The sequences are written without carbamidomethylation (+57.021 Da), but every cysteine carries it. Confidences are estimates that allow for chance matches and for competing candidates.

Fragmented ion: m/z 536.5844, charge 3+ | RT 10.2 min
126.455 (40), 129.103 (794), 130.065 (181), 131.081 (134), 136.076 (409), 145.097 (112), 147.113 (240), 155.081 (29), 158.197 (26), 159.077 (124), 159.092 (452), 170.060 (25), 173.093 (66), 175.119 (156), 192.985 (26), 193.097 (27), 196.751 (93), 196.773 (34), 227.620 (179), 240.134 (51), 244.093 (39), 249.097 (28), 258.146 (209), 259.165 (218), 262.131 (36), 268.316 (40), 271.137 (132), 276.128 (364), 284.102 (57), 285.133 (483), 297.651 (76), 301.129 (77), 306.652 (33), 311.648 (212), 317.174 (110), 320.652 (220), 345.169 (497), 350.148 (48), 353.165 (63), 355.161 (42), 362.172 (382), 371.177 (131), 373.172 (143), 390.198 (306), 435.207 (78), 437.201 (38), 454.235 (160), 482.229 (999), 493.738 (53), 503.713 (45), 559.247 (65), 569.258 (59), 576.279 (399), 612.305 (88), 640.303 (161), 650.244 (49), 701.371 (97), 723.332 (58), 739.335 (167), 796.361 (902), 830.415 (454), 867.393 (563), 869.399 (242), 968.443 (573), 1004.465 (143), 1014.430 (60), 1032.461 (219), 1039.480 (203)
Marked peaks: 147.113 y1 | 390.198 y3 | 576.279 y4 | 739.335 y5 | 796.361 y6 | 867.393 y7 | 968.443 y8 | 1039.480 y9 | 345.169 b3 | 482.229 b4 | 569.258 b5 | 285.133 b5^2+ | 640.303 b6 | 320.652 b6^2+ | 371.177 b7^2+ | 869.399 b9 | 435.207 b9^2+ | 1032.461 b10 | 129.103 y1-H2O | 258.146 y2-H2O | 373.172 y3-NH3 | 559.247 y4-NH3 | 276.128 b5-H2O^2+ | 311.648 b6-H2O^2+ | 723.332 b7-H2O | 362.172 b7-H2O^2+ | 317.174 a3 | 454.235 a4 | 612.305 a6 | 1004.465 a10 | 131.081 internal SA-CO | 145.097 internal AT-CO | 155.081 internal AT-H2O | 159.077 internal SA | 173.093 internal AT | 244.093 internal NE | 301.129 internal WN | 350.148 internal YW | 136.076 imm(Y) | 159.092 imm(W)
Likeliest peptide: RGMHSATAGYWNEK - 99%
Calculated monoisotopic mass: 1606.7311 Da
Share of listed intensity explained: 82%
From protein: Dynein light chain (SMACR_06309, A0A8S9A3J0)
Neutral mass: 1606.731 Da
Order not fixed by the main ion series: R1-M3, N12-E13

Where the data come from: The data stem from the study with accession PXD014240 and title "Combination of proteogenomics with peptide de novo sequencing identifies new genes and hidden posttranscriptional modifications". The sample material stems from Sordaria macrospora. Sample conditions: strain: R19027 (wild type); genotype: wild type; genome: PRJNA391581; material: mycelium; time: 7 days; medium: BMM liquid medium; method: trypsin digestion, pH 8. Proteolysis: trypsin.